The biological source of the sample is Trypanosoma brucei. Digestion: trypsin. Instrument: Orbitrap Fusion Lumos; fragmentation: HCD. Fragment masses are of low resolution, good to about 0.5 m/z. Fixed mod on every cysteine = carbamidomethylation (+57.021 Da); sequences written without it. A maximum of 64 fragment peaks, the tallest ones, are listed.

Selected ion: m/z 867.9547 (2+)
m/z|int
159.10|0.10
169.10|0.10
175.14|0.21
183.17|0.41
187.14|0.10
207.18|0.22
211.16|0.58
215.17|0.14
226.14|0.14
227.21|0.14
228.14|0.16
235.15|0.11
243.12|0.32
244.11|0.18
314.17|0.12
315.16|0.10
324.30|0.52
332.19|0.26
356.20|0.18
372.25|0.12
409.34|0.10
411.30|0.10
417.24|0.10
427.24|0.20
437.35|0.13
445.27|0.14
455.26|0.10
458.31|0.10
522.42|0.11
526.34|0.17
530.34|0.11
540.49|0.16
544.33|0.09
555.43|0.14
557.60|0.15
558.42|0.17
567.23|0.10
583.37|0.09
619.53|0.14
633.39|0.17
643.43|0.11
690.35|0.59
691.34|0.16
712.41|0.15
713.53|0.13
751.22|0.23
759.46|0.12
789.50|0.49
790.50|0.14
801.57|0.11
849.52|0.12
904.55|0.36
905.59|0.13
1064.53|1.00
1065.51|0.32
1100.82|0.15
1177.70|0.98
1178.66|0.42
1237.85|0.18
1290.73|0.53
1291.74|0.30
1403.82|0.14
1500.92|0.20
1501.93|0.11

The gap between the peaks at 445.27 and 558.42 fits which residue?
The spacing of 113.15 matches leucine or isoleucine (L/I), whose residue mass is 113.08.

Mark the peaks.
175.14 [y1]; 207.18 [a2]; 235.15 [b2]; 314.17 [b3-H2O]; 332.19 [b3]; 417.24 [a4]; 427.24 [b4-H2O]; 445.27 [b4]; 530.34 [a5]; 540.49 [b5-H2O]; 558.42 [b5]; 633.39 [y7]; 643.43 [a6]; 690.35 [y8]; 691.34 [y8 isotope]; 751.22 [y15 2+]; 789.50 [y9]; 790.50 [y9 isotope]; 904.55 [y10]; 905.59 [y10 isotope]; 1064.53 [y11]; 1065.51 [y11 isotope]; 1177.70 [y12]; 1178.66 [y12 isotope]; 1290.73 [y13]; 1291.74 [y13 isotope]; 1403.82 [y14]; 1500.92 [y15]; 1501.93 [y15 isotope]

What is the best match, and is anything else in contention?
SFPLLLCDVGGGGSTVR (confidence 99%)

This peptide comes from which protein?
Flagellum-adhesion glycoprotein, putative (Tb08.10J17.70, Q581D1), residues 75 to 91; number of other genes with the same peptide: 1.

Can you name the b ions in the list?
b2, b3, b4 and b5.

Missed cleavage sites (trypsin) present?
None were missed.

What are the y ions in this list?
y1, y7, y8, y9, y10, y11, y12, y13, y14 and y15.